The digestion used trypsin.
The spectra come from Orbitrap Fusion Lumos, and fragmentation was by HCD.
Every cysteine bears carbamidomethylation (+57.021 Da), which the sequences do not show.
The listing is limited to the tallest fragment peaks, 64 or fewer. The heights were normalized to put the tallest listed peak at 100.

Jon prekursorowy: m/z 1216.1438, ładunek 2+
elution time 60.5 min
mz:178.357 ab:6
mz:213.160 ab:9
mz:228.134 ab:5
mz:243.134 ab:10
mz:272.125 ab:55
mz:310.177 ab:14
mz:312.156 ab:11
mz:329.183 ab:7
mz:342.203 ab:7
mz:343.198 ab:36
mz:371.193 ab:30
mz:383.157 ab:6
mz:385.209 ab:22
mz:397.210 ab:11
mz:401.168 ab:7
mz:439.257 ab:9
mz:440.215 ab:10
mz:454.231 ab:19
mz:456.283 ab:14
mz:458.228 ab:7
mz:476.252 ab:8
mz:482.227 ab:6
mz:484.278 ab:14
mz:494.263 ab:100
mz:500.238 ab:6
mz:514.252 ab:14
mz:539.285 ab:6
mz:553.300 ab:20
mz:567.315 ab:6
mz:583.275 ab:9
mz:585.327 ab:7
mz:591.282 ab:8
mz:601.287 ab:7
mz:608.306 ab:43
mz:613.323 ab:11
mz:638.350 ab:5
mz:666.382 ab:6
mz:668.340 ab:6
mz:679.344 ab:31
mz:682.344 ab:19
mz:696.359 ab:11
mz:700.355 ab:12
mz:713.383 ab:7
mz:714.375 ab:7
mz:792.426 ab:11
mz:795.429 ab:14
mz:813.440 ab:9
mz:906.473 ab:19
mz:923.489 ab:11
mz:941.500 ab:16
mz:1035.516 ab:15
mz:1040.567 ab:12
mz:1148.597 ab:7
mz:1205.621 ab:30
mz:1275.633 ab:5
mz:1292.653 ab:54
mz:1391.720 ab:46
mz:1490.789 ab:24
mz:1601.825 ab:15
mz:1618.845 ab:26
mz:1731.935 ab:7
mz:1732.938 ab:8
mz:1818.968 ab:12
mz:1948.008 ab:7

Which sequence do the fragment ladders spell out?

Precursor m/z 1216.1438 at 2+ works out to 2430.273 Da neutral mass.

y ions read from the C-terminal end; the starting point is water plus a proton (19.018):
y2 310.177: +291.159 = perhaps K + Y (order unknown)
y3 397.210: +87.033 = S
y4 494.263: +97.053 = P
y5 608.306: +114.043 = N
y6 679.344: +71.038 = A
y7 792.426: +113.082 = L/I
y8 906.473: +114.047 = N
y9 1035.516: +129.043 = E
y10 1148.597: +113.081 = L/I
y11 1205.621: +57.024 = G
y12 1292.653: +87.032 = S
y13 1391.720: +99.067 = V
y14 1490.789: +99.069 = V
y15 1618.845: +128.056 = Q
y16 1731.935: +113.090 = L/I
y17 1818.968: +87.033 = S
y18 1948.008: +129.040 = E
Between the last y ion and the whole peptide (MH+): 483.27 = a stretch of undetermined residues

The b-ion series, read from the N-terminus, with a start of 1.007 (one proton):
b ion 272.125: +271.118 = perhaps D + R (order unknown)
b ion 371.193: +99.068 = V
b ion 484.278: +113.085 = L/I
b ion 613.323: +129.045 = E
b ion 700.355: +87.032 = S
b ion 813.440: +113.085 = L/I
b ion 941.500: +128.060 = Q
b ion 1040.567: +99.067 = V

Combined: <gap 271.118>VLESLQVVSGLENLANPS<gap 291.159>. These steps give only the mass of each gap. Mass does not tell L from I, so L stands for either.

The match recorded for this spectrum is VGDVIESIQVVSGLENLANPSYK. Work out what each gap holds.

271.118: VGD, 271.117 by calculation
291.159: YK, 291.158 by calculation
Calculated mass 2430.264 Da; observed 2430.273 Da.

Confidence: very high
Fragment ions: 494.263 -> y4; 272.125 -> b3; 1292.653 -> y12; 1391.720 -> y13; 608.306 -> y5; 343.198 -> a4; 679.344 -> y6; 1205.621 -> y11; 371.193 -> b4; 1618.845 -> y15; 1490.789 -> y14; 385.209 -> internal GDVI; 906.473 -> y8; 682.344 -> b7-H2O; 941.500 -> b9; 1035.516 -> y9; 1601.825 -> y15-NH3; 484.278 -> b5; 456.283 -> a5; 310.177 -> y2; 795.429 -> b8-H2O; 1040.567 -> b10; 700.355 -> b7; 1818.968 -> y17; 792.426 -> y7; 696.359 -> y13++; 923.489 -> b9-H2O; 613.323 -> b6; 397.210 -> y3; 243.134 -> internal IE; 813.440 -> b8; 213.160 -> internal VI; 1732.938 -> y16 isotope; 591.282 -> y5-NH3; 476.252 -> y4-H2O; 1148.597 -> y10; 342.203 -> internal VIE; 458.228 -> internal ESIQ; 329.183 -> internal SIQ; 1731.935 -> y16; 585.327 -> a6; 1948.008 -> y18; 1275.633 -> y12-NH3; 228.134 -> internal QV